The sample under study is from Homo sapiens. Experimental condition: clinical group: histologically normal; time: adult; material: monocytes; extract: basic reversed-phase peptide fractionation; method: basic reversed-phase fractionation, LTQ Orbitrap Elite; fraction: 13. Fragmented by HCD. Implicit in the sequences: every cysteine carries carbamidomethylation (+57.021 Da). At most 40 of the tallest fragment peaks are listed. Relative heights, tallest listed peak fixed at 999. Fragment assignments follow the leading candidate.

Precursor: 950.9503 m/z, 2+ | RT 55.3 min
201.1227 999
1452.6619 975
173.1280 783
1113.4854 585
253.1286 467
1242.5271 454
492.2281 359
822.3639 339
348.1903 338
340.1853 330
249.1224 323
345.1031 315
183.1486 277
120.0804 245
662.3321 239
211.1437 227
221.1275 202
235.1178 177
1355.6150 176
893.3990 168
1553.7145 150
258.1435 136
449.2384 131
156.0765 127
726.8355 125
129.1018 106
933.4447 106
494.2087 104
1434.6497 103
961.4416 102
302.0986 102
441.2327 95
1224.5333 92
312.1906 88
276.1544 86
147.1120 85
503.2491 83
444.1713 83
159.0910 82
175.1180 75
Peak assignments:
mz,ion
120.0804,immonium F
129.1018,y(1)-18
147.1120,y(1)
173.1280,a(2)
183.1486,internal PL-28
201.1227,b(2)
211.1437,internal PL
221.1275,internal FT-28
249.1224,internal FT
258.1435,y(2)-18
276.1544,y(2)
312.1906,internal TPL
340.1853,internal PLE
348.1903,b(3)
441.2327,internal TPLE
449.2384,b(4)
492.2281,y(4)
503.2491,internal PLEY
662.3321,y(6)
726.8355,y(13)^2
822.3639,y(7)
893.3990,y(8)
1113.4854,y(10)
1242.5271,y(11)
1355.6150,y(12)
1434.6497,y(13)-18
1452.6619,y(13)
1553.7145,y(14)
ID: TVFTPLEYGACGLSEEK, probability 99%
Modified residues: only the fixed ones | Error: -3.4 ppm | Share of listed intensity explained: 82% | Neutral mass: 1899.886 Da